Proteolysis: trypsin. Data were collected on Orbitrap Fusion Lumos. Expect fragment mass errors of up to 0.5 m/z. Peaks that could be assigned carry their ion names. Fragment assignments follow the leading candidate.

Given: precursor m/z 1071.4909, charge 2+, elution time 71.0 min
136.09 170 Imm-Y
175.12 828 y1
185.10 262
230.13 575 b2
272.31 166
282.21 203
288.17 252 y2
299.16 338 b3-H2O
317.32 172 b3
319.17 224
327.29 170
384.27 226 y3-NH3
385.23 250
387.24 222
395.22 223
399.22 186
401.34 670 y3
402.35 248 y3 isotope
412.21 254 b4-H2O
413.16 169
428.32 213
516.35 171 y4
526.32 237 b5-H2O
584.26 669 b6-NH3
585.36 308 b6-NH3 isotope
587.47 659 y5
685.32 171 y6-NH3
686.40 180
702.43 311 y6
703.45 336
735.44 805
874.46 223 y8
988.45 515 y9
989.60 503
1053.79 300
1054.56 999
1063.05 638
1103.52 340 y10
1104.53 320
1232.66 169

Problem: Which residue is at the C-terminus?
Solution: The residue is arginine (R).

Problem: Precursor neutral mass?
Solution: Neutral mass: 2140.967 Da; formula: (m/z − 1.00728) × 2.

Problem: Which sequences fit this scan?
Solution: QTSLNGFYQDNGDDADLLR (99%)